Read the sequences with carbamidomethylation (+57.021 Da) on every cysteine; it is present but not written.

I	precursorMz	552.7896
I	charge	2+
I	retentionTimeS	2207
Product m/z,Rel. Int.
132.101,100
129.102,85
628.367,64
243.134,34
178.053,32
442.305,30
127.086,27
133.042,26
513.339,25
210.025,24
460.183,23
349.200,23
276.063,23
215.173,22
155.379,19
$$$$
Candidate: KVTIADCGQL (high)
Modifications: only the fixed ones | Formula: C46H81N13O16S | Calculated mass: 1103.5645 Da | Mass error: +0.1 ppm | Explained intensity: 58% | Bond coverage: 4 of 9 | Precursor neutral mass: 1103.565 Da | Order not fixed by the main ion series: K1-I4, C7-Q9
Matched peaks: 132.101: y1; 133.042: immonium C(cam); 243.134: y2-NH3; 276.063: internal-DC; 442.305: b4; 460.183: y4-NH3; 513.339: b5; 628.367: b6

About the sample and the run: Experimental condition: organism: Medusavirus; material: purified virus particles; extract: whole virion proteins, tryptic digest; genome: AP018495. The proteins underwent trypsin digestion. The instrument was Q Exactive Plus.